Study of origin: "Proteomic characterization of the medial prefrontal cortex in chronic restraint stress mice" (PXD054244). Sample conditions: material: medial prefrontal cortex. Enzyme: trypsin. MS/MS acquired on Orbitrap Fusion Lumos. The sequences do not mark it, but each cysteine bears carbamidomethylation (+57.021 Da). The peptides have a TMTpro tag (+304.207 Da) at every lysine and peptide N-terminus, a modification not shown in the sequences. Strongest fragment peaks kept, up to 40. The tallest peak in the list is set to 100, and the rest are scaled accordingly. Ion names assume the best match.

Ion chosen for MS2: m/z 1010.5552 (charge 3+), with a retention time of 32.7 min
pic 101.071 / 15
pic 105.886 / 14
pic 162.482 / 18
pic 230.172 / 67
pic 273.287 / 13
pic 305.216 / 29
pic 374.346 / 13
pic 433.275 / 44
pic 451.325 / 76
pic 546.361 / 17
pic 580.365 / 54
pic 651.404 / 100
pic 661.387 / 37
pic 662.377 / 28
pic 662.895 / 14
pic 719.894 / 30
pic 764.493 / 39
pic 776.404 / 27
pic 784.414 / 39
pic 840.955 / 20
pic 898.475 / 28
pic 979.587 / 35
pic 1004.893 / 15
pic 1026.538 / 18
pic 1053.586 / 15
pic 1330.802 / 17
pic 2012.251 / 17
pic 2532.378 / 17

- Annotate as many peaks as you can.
  451.325 y1 +K, 580.365 y2 +E, 651.404 y3 +A, 764.493 y4 +L, 979.587 y6 +SQ, 433.275 b1 +Q, 546.361 b2 +L, 661.387 b3 +D, 662.377 b6 2+ +DKD, 719.894 b7 2+ +D, 784.414 b8 2+ +E, 840.955 b9 2+ +I, 101.071 immonium Q, 305.216 tag ion

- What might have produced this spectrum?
  - QLDDKDDEINQQSQLAEK - 90%

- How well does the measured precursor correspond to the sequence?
  Using the theoretical m/z of 1010.5451, one obtains an error of +10.0 ppm.